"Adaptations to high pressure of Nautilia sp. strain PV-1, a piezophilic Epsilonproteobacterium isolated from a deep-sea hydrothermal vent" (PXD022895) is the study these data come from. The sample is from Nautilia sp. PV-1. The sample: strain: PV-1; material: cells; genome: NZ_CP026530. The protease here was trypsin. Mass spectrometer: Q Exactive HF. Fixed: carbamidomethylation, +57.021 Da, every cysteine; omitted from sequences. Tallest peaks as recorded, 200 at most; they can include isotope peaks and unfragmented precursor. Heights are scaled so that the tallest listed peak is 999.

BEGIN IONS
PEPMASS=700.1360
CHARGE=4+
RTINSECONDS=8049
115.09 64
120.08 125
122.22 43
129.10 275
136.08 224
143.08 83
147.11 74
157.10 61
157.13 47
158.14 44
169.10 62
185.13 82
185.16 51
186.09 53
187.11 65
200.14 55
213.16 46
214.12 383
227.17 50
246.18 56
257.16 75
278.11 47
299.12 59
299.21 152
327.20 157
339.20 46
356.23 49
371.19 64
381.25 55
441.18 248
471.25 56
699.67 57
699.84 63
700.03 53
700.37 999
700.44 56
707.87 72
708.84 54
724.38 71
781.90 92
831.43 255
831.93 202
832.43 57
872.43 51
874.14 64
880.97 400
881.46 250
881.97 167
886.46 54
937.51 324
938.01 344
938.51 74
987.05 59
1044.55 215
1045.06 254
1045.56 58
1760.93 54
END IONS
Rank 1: AAALVGAGVDVIVVDSAHGHSQGILDVVK
Reliability: good, 90%
Modifications: none
Elemental formula: C123H205N35O39
Monoisotopic mass: 2796.5134 Da
Intensity explained: 62%
Bonds covered: 12 of 28
Measured neutral mass: 2796.515 Da
Order not fixed by the main ion series: V5-V9, S16-V27
Interpreted peaks:
y1+	147.11
y2+	246.18
y14++	724.38
y15++	781.90
y16++	831.43
y17+	1760.93
y17++	880.97
y18++	937.51
y19++	987.05
y20++	1044.55
b2+	143.08
b3+	214.12
b4+	327.20
y1-H2O+	129.10
a2+	115.09
a4+	299.21
internal VG	157.10
internal AL-CO	157.13
internal AL	185.13
internal LV-CO	185.16
internal QG	186.09
internal LV	213.16
internal IL	227.17
internal GVDV	371.19
y16++ isotope	831.93
y16++ 2nd isotope	832.43
y17++ isotope	881.46
y17++ 2nd isotope	881.97
y18++ isotope	938.01
y18++ 2nd isotope	938.51
y20++ isotope	1045.06
y20++ 2nd isotope	1045.56